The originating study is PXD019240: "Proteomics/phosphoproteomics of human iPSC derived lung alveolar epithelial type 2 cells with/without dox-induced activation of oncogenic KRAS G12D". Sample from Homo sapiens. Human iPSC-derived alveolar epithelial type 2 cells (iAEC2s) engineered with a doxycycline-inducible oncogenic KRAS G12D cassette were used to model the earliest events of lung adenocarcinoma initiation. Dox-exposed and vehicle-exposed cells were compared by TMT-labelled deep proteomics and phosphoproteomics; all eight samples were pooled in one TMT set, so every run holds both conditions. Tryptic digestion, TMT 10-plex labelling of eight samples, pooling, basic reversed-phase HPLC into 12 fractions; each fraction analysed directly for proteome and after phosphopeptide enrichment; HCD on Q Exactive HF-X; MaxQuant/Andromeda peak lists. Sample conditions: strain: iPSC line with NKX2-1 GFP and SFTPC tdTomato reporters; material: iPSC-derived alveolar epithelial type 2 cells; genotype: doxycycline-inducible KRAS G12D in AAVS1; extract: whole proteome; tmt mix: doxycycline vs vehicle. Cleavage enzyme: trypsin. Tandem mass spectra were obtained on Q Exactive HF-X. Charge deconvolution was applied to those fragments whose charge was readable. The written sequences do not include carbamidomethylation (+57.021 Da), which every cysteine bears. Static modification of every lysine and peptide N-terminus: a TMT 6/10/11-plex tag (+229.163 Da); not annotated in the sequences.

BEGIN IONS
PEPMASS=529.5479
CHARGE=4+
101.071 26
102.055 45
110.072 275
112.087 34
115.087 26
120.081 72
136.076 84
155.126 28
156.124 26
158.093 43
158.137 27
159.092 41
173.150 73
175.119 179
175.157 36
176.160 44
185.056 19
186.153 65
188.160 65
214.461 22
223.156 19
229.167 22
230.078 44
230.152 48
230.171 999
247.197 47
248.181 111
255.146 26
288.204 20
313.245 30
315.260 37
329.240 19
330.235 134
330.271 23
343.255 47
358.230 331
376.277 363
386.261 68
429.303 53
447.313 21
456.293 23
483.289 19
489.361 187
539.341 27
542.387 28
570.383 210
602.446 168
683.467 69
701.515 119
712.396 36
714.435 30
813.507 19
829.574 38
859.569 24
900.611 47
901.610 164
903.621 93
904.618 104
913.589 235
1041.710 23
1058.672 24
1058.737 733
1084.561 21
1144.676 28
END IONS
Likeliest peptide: NRPDSGVEEAWKIR
Match probability: 90%
Molecular formula: C87[13C]8H153N25[15N]2O27
Calculated monoisotopic mass: 2114.1638 Da
Precursor mass error: -0.6 ppm
Explained intensity: 23%
Cleavages seen: 4 of 13
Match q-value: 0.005
Source protein: Periplakin (PPL, O60437)
Measured neutral mass: 2114.162 Da
Peaks accounted for: 175.119 is y1 +R | 288.204 is y2 +I | 712.396 is b4 | 1084.561 is b8 | 158.093 is y1-NH3 | 483.289 is b2-NH3 | 102.055 is immonium E | 112.087 is immonium R-NH3 | 159.092 is immonium W | 230.171 is tag ion